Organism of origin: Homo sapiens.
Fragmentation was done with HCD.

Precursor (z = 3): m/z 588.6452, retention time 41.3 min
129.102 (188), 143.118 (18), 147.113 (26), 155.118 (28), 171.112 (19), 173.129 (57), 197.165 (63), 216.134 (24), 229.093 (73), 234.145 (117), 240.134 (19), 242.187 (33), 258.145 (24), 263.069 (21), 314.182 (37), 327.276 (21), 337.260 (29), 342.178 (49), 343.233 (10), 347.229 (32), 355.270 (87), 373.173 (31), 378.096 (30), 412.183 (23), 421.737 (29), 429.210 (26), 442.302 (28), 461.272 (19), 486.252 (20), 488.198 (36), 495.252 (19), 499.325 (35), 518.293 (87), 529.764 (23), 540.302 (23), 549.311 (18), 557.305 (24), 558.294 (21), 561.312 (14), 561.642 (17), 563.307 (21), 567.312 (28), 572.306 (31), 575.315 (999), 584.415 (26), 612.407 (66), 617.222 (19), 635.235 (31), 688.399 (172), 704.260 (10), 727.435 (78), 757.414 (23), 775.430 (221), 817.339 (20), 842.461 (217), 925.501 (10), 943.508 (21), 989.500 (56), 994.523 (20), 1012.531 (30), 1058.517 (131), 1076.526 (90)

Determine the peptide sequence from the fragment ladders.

Precursor m/z = 588.6452, charge = 3+, neutral mass = 1762.914 Da.

y ions, from the C-terminus, starting at water plus a proton (19.018):
y1 147.113: +128.095 = K
y2 234.145: +87.032 = S
y3 347.229: +113.084 = L/I
y4 461.272: +114.043 = N
y5 518.293: +57.021 = G
y6 575.315: +57.022 = G
y7 688.399: +113.084 = L/I
y8 775.430: +87.031 = S
Gap between the last y ion and the whole peptide (MH+): 988.49 = a gap of unknown composition

b ladder, starting at 1.007 for a proton, read from the N-terminus:
b2 242.187: +241.180 = tentatively K + L/I, order unknown
b3 355.270: +113.083 = L/I
b4 442.302: +87.032 = S
b5 499.325: +57.023 = G
b6 612.407: +113.082 = L/I
b7 727.435: +115.028 = D
b8 842.461: +115.026 = D
b9 989.500: +147.039 = M(+15.99)
b10 1076.526: +87.026 = S

The steps fix <gap 241.180>LSGLDDM[Oxidation]SLGGNLSK, where a mass stands for residues that they leave open. L stands for leucine or isoleucine, which have the same mass.

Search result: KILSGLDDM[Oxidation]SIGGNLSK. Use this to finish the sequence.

- KI: calculated 241.179, observed 241.180
The peptide's calculated mass is 1762.914 Da.

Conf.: almost certain, 99%
Marked peaks:
m/z 575.315: y6
m/z 775.430: y8
m/z 842.461: b8
m/z 129.102: y1-H2O
m/z 688.399: y7
m/z 1058.517: b10-H2O
m/z 234.145: y2
m/z 1076.526: b10
m/z 518.293: y5
m/z 355.270: b3
m/z 727.435: b7
m/z 229.093: int. GGN
m/z 612.407: b6
m/z 989.500: b9
m/z 342.178: int. IGGN
m/z 499.325: b5
m/z 242.187: b2
m/z 347.229: y3
m/z 373.173: int. SGLD
m/z 378.096: int. DDM[Oxidation]
m/z 1012.531: b10-CH4SO
m/z 421.737: b8++
m/z 337.260: b3-H2O
m/z 442.302: b4
m/z 567.312: precursor-CH4SO+++
m/z 584.415: a6
m/z 147.113: y1
m/z 258.145: int. LSG
m/z 557.305: y6-H2O
m/z 216.134: y2-H2O
m/z 529.764: b10-H2O++
m/z 757.414: y8-H2O
m/z 263.069: int. DM[Oxidation]
m/z 327.276: a3
m/z 486.252: b9-H2O++
m/z 461.272: y4
m/z 171.112: int. GL
m/z 240.134: int. LSG-H2O
m/z 495.252: b9++
m/z 143.118: int. GL-CO
m/z 925.501: b9-CH4SO